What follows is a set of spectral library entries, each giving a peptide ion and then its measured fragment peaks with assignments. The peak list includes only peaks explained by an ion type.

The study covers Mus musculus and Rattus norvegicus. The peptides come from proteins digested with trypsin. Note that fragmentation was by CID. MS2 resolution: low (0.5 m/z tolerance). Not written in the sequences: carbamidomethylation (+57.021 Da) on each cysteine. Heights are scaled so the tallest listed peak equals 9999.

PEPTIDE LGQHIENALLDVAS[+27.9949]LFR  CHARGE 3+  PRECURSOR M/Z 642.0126
322.2/1350 <y2>
432.3/1452 <b8++>
435.4/691 <y3>
474.9/2267 <y8++>
488.8/3029 <b9++>
531.3/1279 <y9++ or b5-H2O>
545.3/4338 <b10++>
550.3/4780 <y4>
602.8/9999 <b11++>
621.4/628 <y5>
652.3/1163 <b12++>
687.9/4306 <b13++>
720.5/3940 <y6>
745.7/898 <b14++>
835.5/7865 <y7>
863.4/2724 <b8>
875.5/1340 <b16++>
948.6/4157 <y8>
976.6/3252 <b9>
Probability: 90%